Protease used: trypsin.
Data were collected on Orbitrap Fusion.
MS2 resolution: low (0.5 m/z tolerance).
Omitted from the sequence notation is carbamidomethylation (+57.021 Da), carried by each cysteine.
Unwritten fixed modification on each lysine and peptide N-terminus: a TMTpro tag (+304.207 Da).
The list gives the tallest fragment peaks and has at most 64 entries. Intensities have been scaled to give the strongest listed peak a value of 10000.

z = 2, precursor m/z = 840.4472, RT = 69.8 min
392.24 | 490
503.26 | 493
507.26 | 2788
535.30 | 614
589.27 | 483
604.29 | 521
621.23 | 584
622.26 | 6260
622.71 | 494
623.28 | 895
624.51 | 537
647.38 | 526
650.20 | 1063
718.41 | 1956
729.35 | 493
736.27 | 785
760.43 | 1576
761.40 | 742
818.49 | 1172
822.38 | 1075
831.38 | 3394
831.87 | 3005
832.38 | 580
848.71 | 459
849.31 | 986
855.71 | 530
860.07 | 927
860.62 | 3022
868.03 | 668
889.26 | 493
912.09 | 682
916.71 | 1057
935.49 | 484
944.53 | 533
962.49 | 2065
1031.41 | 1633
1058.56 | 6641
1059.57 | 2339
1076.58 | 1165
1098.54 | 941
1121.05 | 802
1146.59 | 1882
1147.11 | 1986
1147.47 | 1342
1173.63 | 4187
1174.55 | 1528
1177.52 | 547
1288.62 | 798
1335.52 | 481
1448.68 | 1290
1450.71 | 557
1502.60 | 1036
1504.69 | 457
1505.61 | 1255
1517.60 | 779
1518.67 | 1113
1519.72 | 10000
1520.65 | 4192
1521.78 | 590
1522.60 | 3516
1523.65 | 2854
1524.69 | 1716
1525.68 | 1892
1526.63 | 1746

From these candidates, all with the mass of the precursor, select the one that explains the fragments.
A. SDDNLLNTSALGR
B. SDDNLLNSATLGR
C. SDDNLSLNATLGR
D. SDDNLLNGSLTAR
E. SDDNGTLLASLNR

A, which is SDDNLLNTSALGR.

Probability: 0.99
Annotated peaks: 392.24 = b1, 503.26 = y5, 507.26 = b2, 622.26 = b3, 718.41 = y7, 736.27 = b4, 831.87 = prec-H2O++, 849.31 = b5, 962.49 = b6, 1058.56 = y10, 1059.57 = y10 isotope, 1076.58 = b7, 1173.63 = y11, 1174.55 = y11 isotope, 1177.52 = b8, 1288.62 = y12, 1335.52 = b10, 1448.68 = b11, 1505.61 = b12